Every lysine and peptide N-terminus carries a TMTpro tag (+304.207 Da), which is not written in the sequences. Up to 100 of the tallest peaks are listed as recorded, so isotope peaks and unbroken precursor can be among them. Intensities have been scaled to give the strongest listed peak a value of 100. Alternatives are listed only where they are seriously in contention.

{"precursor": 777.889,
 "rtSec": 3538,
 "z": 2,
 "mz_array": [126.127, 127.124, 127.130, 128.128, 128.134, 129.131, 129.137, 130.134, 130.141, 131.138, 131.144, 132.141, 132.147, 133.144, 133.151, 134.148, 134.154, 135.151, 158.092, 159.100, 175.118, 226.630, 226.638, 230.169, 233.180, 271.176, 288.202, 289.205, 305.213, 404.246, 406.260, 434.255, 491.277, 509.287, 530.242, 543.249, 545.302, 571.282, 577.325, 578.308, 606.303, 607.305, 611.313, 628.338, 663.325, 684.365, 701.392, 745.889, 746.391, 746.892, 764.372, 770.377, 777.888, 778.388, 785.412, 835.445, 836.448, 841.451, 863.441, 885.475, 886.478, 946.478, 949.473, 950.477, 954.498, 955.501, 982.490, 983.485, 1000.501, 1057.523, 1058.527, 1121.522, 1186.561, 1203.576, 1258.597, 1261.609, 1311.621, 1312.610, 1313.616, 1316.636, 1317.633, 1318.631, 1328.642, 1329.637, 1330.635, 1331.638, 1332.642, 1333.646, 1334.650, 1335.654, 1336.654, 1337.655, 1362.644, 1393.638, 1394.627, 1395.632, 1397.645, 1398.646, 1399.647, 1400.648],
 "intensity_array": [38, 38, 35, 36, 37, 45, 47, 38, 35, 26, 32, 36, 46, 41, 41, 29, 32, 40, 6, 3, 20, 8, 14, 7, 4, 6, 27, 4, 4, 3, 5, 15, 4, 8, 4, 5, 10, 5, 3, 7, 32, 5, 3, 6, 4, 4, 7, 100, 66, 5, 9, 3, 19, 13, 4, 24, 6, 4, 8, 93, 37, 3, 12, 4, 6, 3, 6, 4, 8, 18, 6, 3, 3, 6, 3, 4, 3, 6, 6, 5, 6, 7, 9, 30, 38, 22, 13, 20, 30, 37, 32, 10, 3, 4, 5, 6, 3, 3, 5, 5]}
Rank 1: EQQTEM[+15.9949]EAIR
Probability: 0.55
Marked peaks: 745.889: precursor-CH4SO 2+ | 746.391: precursor-CH4SO 2+ isotope | 129.137: reporter ion | 132.147: reporter ion | 129.131: reporter ion | 133.151: reporter ion | 133.144: reporter ion | 135.151: reporter ion | 126.127: reporter ion | 127.124: reporter ion | 130.134: reporter ion | 128.134: reporter ion | 132.141: reporter ion | 128.128: reporter ion | 127.130: reporter ion | 130.141: reporter ion | 131.144: reporter ion | 134.154: reporter ion | 134.148: reporter ion | 288.202: y2 | 131.138: reporter ion | 175.118: y1 | 777.888: precursor 2+ | 1057.523: y9-CH4SO | 434.255: b1 | 778.388: precursor 2+ isotope | 1058.527: y9-CH4SO isotope | 271.176: y2-NH3 | 1203.576: b8-CH4SO | 158.092: y1-NH3 | 406.260: a1 | 746.892: precursor-CH4SO 2+ 2nd isotope | 305.213: cleaved tag | 289.205: y2 isotope | 1362.644: b9-H2O | 1121.522: y9

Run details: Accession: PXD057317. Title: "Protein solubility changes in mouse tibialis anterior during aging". Sample origin: Mus musculus. Sample conditions: material: tibialis anterior muscle; fraction: 30. Cleavage enzyme: trypsin. Data were collected with HCD fragmentation on Orbitrap Exploris 480.